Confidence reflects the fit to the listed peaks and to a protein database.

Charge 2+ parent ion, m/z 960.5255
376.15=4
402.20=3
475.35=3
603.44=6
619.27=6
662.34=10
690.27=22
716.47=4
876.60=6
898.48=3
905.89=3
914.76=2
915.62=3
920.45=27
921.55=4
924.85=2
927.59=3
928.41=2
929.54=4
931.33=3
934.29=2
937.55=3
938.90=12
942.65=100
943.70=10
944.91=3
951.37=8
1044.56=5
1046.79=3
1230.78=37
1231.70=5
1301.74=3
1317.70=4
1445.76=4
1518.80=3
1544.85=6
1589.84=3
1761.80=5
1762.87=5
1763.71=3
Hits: {"(tmt)-TAC(cam)GAPSGIC(cam)LQVK(tmt)": 0.99}
Modifications: a TMT 6/10/11-plex tag on the N-terminus, carbamidomethylation on C3, carbamidomethylation on C10 and a TMT 6/10/11-plex tag on K14; Explained intensity: 43%; Cleavages seen: 11 of 13; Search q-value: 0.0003; Source protein: Integrin alpha-6 (ITGA6, P23229); Residues: 526-539; Taxon: Homo sapiens; Measured neutral mass: 1919.036 Da; Order not fixed by the main ion series: C3-G4, P6-S7
Fragment matches: y9 1230.78, b5 690.27, a5 662.34, p-H2O²⁺ 951.37, y3 603.44, y5 876.60, b13 1544.85, b4 619.27, b9 1044.56, y9 iso1 1231.70, y1 376.15, b12 1445.76, y4 716.47, b11 1317.70, y13 1589.84, y2 475.35, b8 931.33, y10 1301.74, b2 402.20, y12 1518.80, y7 1046.79

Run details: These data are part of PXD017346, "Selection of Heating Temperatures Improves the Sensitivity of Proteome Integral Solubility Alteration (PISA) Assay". The sample derives from Homo sapiens. The study evaluates how the choice of heating temperatures affects the sensitivity of the proteome integral solubility alteration (PISA) thermal shift assay. Human cell line lysate was treated with a ligand (here 10 mM NAD) or control, heated at selected temperatures (52 and 54 °C), and the soluble fractions were compared by TMT-based quantitative proteomics. Conditions of this sample: material: cell line lysate. Protease used: trypsin. Data were collected with CID fragmentation on Orbitrap Fusion. Fragment masses are of low resolution, good to about 0.5 m/z.